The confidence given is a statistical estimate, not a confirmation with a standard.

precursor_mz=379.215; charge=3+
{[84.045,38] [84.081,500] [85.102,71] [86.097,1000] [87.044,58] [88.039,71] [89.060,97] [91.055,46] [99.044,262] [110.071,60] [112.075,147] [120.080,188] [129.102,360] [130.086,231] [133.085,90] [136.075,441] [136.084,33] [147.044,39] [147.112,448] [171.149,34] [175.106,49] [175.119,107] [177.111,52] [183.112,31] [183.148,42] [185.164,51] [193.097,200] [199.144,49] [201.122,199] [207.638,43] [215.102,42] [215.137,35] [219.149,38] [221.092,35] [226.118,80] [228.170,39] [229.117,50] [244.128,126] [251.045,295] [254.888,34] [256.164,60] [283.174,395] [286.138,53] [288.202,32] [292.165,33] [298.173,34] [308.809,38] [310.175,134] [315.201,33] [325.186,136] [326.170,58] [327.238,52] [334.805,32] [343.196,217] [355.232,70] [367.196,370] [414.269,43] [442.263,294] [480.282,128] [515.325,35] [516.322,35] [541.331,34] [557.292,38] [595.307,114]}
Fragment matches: 147.112 [y1], 310.175 [y2], 367.196 [y3], 480.282 [y4], 595.307 [y5], 298.173 [y8^3], 244.128 [b2], 343.196 [b3], 442.263 [b4], 541.331 [b5], 129.102 [y1-H2O], 130.086 [y1-NH3], 292.165 [y2-H2O], 226.118 [b2-H2O], 325.186 [b3-H2O], 326.170 [b3-NH3], 88.039 [a1], 315.201 [a3], 414.269 [a4], 171.149 [int VV-CO], 193.097 [int GY-CO], 199.144 [int VV], 201.122 [int DI-CO], 215.102 [int VD], 221.092 [int GY], 228.170 [int KV], 229.117 [int DI], 286.138 [int DIG], 327.238 [int KVV], 84.081 [Imm-K-NH3], 86.097 [Imm-L/I], 136.075 [Imm-Y]
Ranking: {"DKVVVDIGYK": "99%"}
PTMs: none
Monoisotopic mass: 1134.6285 Da
Intensity explained: 68%
Bond coverage: 8 of 9
Source protein: Small ribosomal subunit protein bS1 (rpsA, A0A0K2G782)
Species: Nitrospira moscoviensis
Observed mass: 1134.623 Da
Residues the ladder does not order: D1-K2

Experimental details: The sample is from Nitrospira moscoviensis. The sample: run type: fraction series; strain: M-1; genome: NZ_CP011801.1; material: cells; medium: NOB mineral salts medium with nitrite; setting: membrane bioreactor, steady state; extract: soluble protein fraction, high pH reversed-phase fractionated; fraction: high pH fraction 3. Peptides were produced with trypsin as the protease. Acquisition instrument: Q Exactive.